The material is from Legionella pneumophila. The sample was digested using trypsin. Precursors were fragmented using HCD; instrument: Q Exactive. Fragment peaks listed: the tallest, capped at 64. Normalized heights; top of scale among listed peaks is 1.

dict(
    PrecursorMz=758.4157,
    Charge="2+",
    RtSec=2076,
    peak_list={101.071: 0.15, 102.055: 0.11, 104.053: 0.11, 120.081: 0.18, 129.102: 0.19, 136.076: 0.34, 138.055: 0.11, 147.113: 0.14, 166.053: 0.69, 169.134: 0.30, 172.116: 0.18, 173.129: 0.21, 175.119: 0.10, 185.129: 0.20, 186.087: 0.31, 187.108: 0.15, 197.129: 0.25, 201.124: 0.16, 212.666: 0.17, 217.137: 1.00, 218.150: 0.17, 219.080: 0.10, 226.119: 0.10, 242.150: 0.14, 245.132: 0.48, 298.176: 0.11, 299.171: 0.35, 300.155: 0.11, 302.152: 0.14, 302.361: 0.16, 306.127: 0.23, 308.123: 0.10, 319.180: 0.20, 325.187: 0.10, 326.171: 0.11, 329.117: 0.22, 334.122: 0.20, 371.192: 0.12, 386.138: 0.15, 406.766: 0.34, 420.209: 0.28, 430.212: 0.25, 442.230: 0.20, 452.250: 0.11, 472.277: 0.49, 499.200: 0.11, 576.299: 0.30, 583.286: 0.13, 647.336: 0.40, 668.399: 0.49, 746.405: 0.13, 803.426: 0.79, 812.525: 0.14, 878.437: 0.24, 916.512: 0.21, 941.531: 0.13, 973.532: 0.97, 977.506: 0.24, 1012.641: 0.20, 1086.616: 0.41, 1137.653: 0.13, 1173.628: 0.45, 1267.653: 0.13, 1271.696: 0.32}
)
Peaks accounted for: a2 at 217.137, y11 at 973.532, y9 at 803.426, b2 at 245.132, y12 at 1086.616, y7 at 647.336, internal IGQ at 299.171, y14 at 1271.696, internal GQ at 186.087, y6 at 576.299, y4 at 420.209, b4 at 430.212, y10 at 916.512, y1-H2O at 129.102, y2 at 218.150, y2-NH3 at 201.124, Q immonium at 101.071, internal VS at 187.108, internal QL at 242.150, b3 at 302.152, y1 at 147.113, y8 at 746.405, b6-NH3 at 583.286, M immonium at 104.053
Putative IDs:
  MIGQLGLGVAGVSDAK - 99%
Modified residues: none; Calculated monoisotopic mass: 1514.8127 Da; Mass error: +2.8 ppm; Matched intensity: 48%; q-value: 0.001; Precursor neutral mass: 1514.817 Da; Stretches of unproven order: M1-I2, G11-V12, S13-D14